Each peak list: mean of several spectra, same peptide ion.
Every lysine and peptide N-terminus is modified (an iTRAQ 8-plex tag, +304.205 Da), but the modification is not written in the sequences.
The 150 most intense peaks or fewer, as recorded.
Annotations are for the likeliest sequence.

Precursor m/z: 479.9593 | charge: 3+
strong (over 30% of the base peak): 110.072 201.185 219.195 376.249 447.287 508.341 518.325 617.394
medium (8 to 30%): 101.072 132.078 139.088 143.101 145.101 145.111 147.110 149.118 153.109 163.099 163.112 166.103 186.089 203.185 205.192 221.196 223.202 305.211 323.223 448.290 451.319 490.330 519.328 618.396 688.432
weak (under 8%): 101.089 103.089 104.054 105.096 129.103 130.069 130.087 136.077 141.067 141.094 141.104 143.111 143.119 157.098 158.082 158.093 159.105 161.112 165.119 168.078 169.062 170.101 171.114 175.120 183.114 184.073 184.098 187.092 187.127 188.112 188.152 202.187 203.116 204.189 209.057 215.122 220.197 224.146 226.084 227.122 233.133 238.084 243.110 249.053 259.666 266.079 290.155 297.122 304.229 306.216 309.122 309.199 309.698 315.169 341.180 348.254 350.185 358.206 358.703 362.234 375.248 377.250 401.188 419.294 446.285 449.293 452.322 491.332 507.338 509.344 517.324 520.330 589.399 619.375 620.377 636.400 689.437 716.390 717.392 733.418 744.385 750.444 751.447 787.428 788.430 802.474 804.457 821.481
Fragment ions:
ion	m/z
y1 +K	451.319
y2 +G	508.341
y3 +Q	636.400
y4 +N	750.444
y5 +A	821.481
b1 +A	376.249
b2 +A	447.287
b3 +A	518.325
b4 +V	617.394
b5 +A	688.432
b6 +N	802.474
y3-H2O	618.396
y3-NH3	619.375
y4-NH3	733.418
y5-NH3	804.457
a1	348.254
a2	419.294
a3	490.330
a4	589.399
imm. Q	101.072
tag ion	305.211
tag ion M+1	306.216
b1 M+1	377.250
b2 M+1	448.290
b2 M+2	449.293
y1 M+1	452.322
a3 M+1	491.332
y2 M+1	509.344
b3 M+1	519.328
b3 M+2	520.330
y3-NH3 M+1	620.377
b5 M+1	689.437
y4 M+1	751.447
Best hit: AAAVANQGK
Match confidence: almost certain, 99%
Backbone bonds with an ion: 8 of 8
From protein: 2,3-bisphosphoglycerate-dependent phosphoglycerate mutase (gpmA, P62707)
Taxon: Escherichia coli
Stretches of unproven order: none

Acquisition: Sample organism: Escherichia coli. Fragmentation was done with HCD.